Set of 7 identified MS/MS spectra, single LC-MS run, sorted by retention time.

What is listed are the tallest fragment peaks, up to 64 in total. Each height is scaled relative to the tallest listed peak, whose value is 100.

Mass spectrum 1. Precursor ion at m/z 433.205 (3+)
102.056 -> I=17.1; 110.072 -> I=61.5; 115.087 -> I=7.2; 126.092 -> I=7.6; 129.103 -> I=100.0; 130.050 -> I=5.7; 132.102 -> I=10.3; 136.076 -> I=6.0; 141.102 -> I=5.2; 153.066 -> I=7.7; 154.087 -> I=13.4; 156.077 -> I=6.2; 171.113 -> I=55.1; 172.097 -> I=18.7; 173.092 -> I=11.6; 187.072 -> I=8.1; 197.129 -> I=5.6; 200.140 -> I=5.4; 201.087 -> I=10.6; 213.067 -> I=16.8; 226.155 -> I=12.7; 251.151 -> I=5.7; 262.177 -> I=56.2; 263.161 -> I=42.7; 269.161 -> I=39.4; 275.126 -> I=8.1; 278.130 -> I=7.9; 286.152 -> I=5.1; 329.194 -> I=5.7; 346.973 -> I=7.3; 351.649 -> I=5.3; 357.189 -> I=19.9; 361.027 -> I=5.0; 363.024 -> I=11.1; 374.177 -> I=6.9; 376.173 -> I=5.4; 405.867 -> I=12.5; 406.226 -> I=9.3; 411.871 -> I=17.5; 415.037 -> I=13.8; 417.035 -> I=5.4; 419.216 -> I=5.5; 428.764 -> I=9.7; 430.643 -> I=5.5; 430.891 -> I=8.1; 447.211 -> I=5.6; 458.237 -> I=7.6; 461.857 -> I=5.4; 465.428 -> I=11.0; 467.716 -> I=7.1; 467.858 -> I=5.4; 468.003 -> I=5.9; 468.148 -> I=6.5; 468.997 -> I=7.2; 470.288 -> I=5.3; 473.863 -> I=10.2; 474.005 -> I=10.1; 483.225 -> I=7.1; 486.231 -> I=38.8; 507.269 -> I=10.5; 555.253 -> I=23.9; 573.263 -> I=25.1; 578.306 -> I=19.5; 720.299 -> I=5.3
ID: REAESM(ox)ATHHL
Match confidence: confident
Annotated peaks:
* 110.072 = Imm-H
* 269.161 = y_2
* 486.231 = b_4
* 573.263 = b_5
* 555.253 = b_5-H2O
* 357.189 = b_3
* 578.306 = y_5
* 411.871 = precursor-CH4SO^3+
* 102.056 = Imm-E
* 507.269 = y_4
* 132.102 = y_1
* 278.130 = b_5-H2O^2+
* 458.237 = a_4
* 329.194 = a_3
* 251.151 = y_2-H2O
* 447.211 = internal-ATHH
* 376.173 = internal-THH
* 720.299 = b_6
* 351.649 = b_6-H2O^2+
* 286.152 = b_2

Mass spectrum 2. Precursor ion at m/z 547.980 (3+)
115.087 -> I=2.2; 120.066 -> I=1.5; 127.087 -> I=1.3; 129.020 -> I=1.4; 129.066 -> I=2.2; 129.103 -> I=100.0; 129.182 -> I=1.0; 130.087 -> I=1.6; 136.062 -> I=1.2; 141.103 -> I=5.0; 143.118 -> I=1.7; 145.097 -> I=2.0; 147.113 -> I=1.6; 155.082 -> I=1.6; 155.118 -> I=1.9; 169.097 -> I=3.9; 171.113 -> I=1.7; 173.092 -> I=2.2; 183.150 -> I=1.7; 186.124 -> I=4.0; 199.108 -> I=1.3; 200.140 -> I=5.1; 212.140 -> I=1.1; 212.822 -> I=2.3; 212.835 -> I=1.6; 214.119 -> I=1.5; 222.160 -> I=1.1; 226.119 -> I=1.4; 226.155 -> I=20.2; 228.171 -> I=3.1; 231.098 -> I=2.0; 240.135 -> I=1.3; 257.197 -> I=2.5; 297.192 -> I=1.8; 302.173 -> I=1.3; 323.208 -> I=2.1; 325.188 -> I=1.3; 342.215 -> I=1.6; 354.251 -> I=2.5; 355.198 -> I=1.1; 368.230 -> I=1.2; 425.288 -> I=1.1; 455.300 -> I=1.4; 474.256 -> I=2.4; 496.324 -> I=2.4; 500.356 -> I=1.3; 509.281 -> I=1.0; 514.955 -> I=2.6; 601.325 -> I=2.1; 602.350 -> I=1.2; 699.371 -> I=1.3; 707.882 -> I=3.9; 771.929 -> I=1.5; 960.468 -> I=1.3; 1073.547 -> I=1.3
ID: VKNVKLNEDKPKET
Match confidence: probable
Annotated peaks:
* 707.882 = y_12^2+
* 228.171 = b_2
* 514.955 = y_13^3+
* 474.256 = y_4
* 601.325 = y_10^2+
* 231.098 = y_2-H2O
* 342.215 = b_3
* 771.929 = y_13^2+
* 120.066 = y_1
* 699.371 = y_6-H2O
* 325.188 = b_3-NH3
* 960.468 = y_8
* 1073.547 = y_9
* 602.350 = y_5
* 212.140 = b_4-H2O^2+

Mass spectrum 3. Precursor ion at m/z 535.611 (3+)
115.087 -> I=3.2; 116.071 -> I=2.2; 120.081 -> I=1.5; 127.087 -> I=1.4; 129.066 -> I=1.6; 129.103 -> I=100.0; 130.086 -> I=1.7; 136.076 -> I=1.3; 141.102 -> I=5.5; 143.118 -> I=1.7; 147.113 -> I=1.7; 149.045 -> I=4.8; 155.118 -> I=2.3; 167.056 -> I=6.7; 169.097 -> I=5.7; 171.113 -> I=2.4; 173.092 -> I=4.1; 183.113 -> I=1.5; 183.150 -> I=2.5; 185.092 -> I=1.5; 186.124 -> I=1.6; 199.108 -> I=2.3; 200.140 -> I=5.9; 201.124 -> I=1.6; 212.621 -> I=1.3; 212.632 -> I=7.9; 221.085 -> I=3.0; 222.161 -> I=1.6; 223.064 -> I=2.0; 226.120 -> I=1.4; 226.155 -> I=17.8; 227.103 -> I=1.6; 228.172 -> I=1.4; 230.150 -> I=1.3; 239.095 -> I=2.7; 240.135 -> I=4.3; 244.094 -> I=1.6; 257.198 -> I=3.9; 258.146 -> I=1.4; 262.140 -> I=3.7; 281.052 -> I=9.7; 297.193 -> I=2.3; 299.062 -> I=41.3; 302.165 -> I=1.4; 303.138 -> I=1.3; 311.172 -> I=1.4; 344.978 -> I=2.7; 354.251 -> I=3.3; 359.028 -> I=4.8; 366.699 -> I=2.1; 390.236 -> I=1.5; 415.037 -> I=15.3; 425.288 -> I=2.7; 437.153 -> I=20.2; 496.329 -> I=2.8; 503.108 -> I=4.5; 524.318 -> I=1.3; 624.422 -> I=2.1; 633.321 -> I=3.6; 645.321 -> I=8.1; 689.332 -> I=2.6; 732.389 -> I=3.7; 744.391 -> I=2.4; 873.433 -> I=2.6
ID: KVGGTSDVEVNEKKD
Match confidence: probable
Annotated peaks:
* 645.321 = b_7
* 257.198 = a_3
* 732.389 = y_6
* 262.140 = y_2
* 633.321 = y_5
* 689.332 = y_13^2+
* 873.433 = b_9
* 744.391 = b_8
* 366.699 = y_6^2+
* 390.236 = y_3
* 228.172 = b_2

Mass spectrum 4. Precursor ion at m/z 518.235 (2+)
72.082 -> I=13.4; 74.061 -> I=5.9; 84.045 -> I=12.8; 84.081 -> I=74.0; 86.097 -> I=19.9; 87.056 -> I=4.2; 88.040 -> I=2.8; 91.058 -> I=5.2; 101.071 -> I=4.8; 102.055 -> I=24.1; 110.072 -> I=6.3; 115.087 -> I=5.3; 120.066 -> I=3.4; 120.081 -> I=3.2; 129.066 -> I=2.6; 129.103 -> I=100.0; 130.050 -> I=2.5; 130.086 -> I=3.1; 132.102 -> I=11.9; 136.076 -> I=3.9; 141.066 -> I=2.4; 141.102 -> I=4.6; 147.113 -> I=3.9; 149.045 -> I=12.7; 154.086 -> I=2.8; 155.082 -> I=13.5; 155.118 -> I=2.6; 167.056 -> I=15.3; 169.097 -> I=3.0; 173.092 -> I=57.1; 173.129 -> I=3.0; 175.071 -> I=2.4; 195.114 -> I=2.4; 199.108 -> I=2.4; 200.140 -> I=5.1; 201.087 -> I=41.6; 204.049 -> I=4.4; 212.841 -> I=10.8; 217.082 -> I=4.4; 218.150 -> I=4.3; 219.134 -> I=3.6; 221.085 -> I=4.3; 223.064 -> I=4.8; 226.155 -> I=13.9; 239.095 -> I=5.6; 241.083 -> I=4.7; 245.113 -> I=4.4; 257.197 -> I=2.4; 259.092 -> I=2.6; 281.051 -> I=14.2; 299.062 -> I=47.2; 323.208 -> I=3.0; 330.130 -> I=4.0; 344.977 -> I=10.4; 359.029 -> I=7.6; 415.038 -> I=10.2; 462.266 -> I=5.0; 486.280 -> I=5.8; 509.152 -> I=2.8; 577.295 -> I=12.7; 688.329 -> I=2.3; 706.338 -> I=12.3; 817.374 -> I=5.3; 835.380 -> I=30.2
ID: AEEEDRSSL
Match confidence: confident
Annotated peaks:
* 173.092 = a_2
* 201.087 = b_2
* 835.380 = y_7
* 102.055 = Imm-E
* 86.097 = Imm-L/I
* 84.045 = Imm-E-H2O
* 577.295 = y_5
* 706.338 = y_6
* 132.102 = y_1
* 817.374 = y_7-H2O
* 462.266 = y_4
* 330.130 = b_3
* 219.134 = y_2
* 88.040 = Imm-D
* 688.329 = y_6-H2O

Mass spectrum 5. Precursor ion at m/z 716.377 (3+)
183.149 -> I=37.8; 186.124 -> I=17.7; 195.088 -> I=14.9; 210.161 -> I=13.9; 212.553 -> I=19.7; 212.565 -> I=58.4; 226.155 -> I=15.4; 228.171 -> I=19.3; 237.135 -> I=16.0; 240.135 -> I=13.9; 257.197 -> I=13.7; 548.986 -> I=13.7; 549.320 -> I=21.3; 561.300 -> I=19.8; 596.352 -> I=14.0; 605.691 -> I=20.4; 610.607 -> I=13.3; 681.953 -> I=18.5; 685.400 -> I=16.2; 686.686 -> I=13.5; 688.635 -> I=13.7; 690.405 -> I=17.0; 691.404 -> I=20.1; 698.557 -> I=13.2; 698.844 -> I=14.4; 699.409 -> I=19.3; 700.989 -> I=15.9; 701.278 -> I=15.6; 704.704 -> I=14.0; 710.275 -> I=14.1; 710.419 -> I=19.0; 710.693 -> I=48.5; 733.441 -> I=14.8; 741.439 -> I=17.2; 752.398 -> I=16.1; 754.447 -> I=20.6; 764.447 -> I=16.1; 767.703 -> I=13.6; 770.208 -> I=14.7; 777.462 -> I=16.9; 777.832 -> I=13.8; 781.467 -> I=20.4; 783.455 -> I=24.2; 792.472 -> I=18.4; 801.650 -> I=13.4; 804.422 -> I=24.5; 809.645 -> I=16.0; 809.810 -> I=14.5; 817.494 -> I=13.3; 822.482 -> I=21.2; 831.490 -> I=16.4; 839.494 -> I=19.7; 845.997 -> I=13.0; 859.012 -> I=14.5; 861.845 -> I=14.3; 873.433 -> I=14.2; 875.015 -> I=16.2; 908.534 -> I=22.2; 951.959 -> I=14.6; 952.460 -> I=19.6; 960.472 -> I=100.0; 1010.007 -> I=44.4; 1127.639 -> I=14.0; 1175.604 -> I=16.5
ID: KVGGTSDVEVNEKKDRVTDA
Match confidence: probable
Annotated peaks:
* 960.472 = y_18^2+
* 710.693 = precursor-NH3^3+
* 1010.007 = y_19^2+
* 804.422 = y_7
* 561.300 = y_5
* 952.460 = y_18-NH3^2+ 13C
* 228.171 = b_2
* 1175.604 = y_10
* 951.959 = y_18-NH3^2+
* 873.433 = b_9
* 210.161 = b_2-H2O
* 257.197 = a_3

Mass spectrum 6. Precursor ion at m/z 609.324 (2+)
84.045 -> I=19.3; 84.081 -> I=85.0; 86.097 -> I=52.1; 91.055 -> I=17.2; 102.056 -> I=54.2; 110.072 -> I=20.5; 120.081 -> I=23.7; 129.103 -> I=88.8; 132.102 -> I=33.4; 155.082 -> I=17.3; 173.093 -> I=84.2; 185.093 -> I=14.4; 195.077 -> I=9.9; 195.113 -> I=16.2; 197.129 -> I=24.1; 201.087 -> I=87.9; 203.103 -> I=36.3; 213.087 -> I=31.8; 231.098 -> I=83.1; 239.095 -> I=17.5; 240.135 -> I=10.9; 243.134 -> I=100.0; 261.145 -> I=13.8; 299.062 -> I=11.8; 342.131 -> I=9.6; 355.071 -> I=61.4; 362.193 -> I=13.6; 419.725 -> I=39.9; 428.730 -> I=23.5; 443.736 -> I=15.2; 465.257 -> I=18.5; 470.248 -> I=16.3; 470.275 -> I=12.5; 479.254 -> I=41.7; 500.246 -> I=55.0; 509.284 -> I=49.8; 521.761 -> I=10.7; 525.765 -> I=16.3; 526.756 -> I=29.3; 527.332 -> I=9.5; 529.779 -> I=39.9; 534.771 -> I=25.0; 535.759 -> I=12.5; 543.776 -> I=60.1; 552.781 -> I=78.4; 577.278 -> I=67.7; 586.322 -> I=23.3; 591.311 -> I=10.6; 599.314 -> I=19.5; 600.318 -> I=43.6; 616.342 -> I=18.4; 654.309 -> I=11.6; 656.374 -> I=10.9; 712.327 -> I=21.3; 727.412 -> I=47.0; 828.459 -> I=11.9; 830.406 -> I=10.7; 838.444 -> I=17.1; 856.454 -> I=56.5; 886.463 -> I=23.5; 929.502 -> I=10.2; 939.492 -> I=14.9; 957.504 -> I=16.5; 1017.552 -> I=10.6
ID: AELREKETEL
Match confidence: confident
Annotated peaks:
* 243.134 = y_2-H2O
* 201.087 = b_2
* 84.081 = Imm-K-NH3
* 173.093 = a_2
* 231.098 = internal-ET
* 543.776 = b_9^2+
* 856.454 = b_7
* 102.056 = Imm-E
* 86.097 = Imm-L/I
* 509.284 = y_8^2+
* 727.412 = b_6
* 600.318 = precursor-H2O^2+
* 479.254 = b_8^2+
* 419.725 = b_7-H2O^2+
* 203.103 = internal-ET-CO
* 132.102 = y_1
* 213.087 = internal-ET-H2O
* 534.771 = b_9-H2O^2+
* 886.463 = y_7-H2O
* 428.730 = b_7^2+
* 599.314 = b_5
* 84.045 = Imm-E-H2O
* 838.444 = b_7-H2O
* 957.504 = b_8
* 470.248 = b_8-H2O^2+
* 443.736 = y_7-H2O^2+
* 939.492 = b_8-H2O
* 261.145 = y_2
* 362.193 = y_3
* 470.275 = b_4
* 828.459 = a_7
* 1017.552 = y_8
* 929.502 = a_8
* 527.332 = internal-LREK

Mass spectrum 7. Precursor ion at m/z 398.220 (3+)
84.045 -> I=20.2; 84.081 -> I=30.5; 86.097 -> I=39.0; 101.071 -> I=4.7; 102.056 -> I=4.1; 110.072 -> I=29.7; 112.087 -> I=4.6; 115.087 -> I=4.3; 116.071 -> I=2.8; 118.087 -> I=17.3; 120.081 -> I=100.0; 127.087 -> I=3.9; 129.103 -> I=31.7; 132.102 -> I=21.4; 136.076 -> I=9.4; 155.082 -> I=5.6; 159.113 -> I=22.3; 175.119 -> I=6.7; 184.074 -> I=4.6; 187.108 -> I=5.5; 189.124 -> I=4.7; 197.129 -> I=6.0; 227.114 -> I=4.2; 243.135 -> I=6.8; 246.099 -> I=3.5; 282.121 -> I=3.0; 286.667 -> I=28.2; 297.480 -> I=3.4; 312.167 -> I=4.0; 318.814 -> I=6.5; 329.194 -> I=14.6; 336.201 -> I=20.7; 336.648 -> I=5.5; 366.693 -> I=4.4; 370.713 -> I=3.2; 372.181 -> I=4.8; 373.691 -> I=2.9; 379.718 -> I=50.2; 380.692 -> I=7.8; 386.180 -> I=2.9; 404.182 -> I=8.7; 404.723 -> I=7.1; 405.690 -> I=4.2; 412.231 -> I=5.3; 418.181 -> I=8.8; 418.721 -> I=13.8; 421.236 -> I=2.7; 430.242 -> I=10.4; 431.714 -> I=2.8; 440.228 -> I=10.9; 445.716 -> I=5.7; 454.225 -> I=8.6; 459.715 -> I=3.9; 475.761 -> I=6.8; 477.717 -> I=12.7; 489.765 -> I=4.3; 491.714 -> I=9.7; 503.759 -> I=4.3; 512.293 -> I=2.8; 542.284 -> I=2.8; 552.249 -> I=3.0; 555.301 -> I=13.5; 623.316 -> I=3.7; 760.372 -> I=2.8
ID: KMYEKVGPQL
Match confidence: probable
Annotated peaks:
* 86.097 = Imm-L/I
* 84.081 = Imm-K-NH3
* 132.102 = y_1
* 84.045 = Imm-E-H2O
* 418.721 = b_7^2+
* 136.076 = Imm-Y
* 243.135 = y_2-NH3
* 101.071 = Imm-Q
* 102.056 = Imm-E
* 552.249 = b_4

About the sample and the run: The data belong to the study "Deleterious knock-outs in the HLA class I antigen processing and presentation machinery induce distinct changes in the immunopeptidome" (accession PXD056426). The sample material stems from Homo sapiens. The sample: strain: HAP1; material: cultured cells; extract: HLA class I immunopeptides (W6/32 immunoprecipitation). No protease was used to prepare these peptides. Fragmentation was carried out by HCD, with Q Exactive HF as the instrument.